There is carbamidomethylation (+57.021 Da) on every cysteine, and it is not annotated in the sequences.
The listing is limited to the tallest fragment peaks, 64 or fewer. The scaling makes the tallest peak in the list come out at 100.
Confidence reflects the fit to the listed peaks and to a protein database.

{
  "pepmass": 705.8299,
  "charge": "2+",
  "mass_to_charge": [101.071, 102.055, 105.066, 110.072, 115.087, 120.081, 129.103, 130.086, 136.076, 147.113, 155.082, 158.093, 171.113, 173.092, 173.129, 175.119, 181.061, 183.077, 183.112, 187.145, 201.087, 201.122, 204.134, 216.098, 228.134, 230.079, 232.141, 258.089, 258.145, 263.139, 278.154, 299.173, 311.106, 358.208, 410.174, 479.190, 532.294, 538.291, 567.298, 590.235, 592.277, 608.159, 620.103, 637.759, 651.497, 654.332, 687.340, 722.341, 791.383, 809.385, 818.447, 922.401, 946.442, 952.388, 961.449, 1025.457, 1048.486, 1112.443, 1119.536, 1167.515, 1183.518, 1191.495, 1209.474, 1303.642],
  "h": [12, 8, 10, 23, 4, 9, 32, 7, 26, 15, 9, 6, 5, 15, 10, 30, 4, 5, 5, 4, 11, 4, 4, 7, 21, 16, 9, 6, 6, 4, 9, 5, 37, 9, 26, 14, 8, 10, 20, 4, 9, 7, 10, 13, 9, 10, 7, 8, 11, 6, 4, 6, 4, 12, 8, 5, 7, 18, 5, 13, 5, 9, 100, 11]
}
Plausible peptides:
1) LNASSESASM[Oxidation]LER (probable, 90%)
Modified residues: oxidation on M10; Elemental formula: C55H95N17O24S; Precursor error: -0.3 ppm; Explained intensity: 16%; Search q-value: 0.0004; From protein: Kinesin, putative (Tb07.2F2.620, Q57VI2); Position in protein: 631-643; Precursor neutral mass: 1409.645 Da
Fragment ions:
175.119	y1
228.134	b2
791.383	y7-H2O
592.277	y11^2
102.055	imm E
722.341	y6
1048.486	y10-CH4SO
809.385	y7
158.093	y1-NH3
299.173	b3
1119.536	y11-CH4SO
1025.457	y9
1183.518	y11

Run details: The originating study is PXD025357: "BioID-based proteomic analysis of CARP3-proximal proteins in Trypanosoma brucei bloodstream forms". The sample analysed here came from Trypanosoma brucei. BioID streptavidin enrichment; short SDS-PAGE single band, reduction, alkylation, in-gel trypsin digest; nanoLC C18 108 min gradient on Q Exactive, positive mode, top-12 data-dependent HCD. Sample conditions: material: cells; time: bloodstream form. The protease here was trypsin. Instrument: Q Exactive. Where isotope peaks gave a fragment's charge, it was converted to its singly charged m/z.